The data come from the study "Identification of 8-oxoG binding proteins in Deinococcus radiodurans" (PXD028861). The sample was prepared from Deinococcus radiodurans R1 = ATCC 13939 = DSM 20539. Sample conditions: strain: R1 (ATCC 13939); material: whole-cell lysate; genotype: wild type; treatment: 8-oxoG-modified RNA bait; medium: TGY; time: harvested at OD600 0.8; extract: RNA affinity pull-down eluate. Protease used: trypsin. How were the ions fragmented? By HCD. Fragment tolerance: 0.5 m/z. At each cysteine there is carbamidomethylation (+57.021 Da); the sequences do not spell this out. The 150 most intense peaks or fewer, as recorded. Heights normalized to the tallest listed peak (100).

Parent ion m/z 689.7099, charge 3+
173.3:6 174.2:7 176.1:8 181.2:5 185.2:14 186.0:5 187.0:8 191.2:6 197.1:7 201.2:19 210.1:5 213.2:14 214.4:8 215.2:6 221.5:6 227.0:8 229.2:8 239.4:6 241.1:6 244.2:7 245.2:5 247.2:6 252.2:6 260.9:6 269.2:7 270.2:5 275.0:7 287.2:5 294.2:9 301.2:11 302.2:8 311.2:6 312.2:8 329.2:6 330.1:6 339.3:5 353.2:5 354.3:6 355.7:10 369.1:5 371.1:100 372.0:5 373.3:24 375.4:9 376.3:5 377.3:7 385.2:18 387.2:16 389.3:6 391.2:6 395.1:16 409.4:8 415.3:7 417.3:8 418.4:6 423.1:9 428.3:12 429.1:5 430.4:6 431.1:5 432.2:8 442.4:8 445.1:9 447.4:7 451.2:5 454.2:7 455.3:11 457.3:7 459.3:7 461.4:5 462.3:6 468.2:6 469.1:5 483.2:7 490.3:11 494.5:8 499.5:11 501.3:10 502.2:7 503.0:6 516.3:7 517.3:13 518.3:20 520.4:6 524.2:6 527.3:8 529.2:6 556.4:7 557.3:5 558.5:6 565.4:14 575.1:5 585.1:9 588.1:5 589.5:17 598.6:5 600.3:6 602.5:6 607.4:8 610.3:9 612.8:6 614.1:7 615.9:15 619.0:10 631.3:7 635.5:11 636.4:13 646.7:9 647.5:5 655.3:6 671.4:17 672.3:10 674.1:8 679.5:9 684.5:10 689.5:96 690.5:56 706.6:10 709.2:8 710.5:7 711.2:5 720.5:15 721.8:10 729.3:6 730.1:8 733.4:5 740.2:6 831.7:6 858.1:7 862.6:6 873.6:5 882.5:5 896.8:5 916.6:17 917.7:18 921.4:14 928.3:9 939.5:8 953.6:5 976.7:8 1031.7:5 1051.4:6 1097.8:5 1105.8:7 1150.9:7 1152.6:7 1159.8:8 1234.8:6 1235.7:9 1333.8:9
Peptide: LVTLAHVAGNEELMVLTEK
ID confidence: probable
Modified residues: none | Chemical formula: C91H155N23O29S | Matched intensity: 11% | Bond coverage: 10 of 18 | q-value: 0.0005 | Taxon: Deinococcus radiodurans | Stretches of unproven order: L1-V2, T3-H6, A8-G9, T17-K19
Labelled peaks: y5 589.5, y6 720.5, b2 213.2, a2 185.2, y4 490.3, b6 635.5, a7 706.6, y17^2+ 928.3, y12 1333.8, y7^2+ 417.3, b9^2+ 432.2, b10 976.7, b4-H2O 409.4, y3 377.3, b9 862.6, b12 1234.8